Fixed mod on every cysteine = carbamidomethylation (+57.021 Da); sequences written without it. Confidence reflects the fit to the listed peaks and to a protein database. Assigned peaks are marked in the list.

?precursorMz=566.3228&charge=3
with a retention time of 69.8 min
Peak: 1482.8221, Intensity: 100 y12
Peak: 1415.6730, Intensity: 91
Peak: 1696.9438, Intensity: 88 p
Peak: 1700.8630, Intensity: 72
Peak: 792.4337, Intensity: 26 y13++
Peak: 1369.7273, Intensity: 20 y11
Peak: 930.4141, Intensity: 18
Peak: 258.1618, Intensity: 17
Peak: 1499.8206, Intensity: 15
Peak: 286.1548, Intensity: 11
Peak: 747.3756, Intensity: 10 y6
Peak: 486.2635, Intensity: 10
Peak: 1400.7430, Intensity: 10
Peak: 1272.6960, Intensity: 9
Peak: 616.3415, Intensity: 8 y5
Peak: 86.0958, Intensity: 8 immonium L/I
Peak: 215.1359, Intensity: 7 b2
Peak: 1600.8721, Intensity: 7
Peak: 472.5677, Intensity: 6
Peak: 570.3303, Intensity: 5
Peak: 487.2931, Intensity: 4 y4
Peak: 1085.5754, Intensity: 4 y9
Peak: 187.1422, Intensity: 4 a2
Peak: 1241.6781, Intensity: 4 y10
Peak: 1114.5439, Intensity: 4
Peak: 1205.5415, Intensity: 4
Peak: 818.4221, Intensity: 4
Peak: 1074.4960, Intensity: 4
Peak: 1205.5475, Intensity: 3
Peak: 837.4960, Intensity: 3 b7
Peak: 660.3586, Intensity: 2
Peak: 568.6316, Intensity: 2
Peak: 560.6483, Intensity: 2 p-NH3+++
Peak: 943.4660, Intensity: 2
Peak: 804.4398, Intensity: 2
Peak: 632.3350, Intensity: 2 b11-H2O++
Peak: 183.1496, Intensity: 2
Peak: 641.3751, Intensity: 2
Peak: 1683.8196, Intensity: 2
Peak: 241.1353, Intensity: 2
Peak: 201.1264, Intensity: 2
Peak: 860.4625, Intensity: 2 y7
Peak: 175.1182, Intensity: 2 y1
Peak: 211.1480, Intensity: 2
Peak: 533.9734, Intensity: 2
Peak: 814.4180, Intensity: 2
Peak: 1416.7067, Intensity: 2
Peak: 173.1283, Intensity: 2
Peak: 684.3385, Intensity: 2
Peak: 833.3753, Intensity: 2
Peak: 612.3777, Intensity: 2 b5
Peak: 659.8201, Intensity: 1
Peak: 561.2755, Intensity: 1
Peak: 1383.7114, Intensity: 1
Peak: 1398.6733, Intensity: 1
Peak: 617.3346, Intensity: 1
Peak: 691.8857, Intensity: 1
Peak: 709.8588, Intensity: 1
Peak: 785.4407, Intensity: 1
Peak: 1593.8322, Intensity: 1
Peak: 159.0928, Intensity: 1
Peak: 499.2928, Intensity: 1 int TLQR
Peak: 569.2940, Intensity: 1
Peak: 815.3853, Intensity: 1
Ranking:
1. LTLQRPQIMEAQLR - secure
Mods: none
Explained intensity: 47%
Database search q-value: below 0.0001
Residues whose order the peaks leave open: P6-Q7, A11-L13

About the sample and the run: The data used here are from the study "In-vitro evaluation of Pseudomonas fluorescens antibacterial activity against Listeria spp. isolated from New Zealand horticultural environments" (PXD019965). The sample was taken from Pseudomonas fluorescens. The sample: material: cells; medium: BHI broth; time: 24 h growth; extract: whole-cell lysate, tryptic digest. Peptides were generated by digestion with trypsin. Which instrument? TripleTOF 6600.